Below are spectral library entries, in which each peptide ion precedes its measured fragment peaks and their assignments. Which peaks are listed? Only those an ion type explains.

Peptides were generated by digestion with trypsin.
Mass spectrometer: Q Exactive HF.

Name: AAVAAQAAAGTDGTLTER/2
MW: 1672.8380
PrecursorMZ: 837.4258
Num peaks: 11
175.1182 53 y1
242.1488 26 b3
313.1853 22 b4
583.3166 24 b7
676.3590 54 y6
791.3837 23 y7
949.4548 100 y9
1020.4924 57 y10
1091.5266 62 y11
1162.5667 71 y12
1290.6232 21 y13
How sure: confident

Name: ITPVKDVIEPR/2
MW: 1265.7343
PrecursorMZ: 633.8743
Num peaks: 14
175.1183 13 y1
187.1432 15 a2
197.1274 10 b2-H2O
215.1377 15 b2
272.1703 47 y2
428.7451 14 y7++
514.2960 5 y4
526.8058 100 y9++
577.3306 13 y10++
613.3625 12 y5
624.8669 4 p-H2O++
728.3903 31 y6
856.4836 30 y7
1052.6102 32 y9
How sure: confident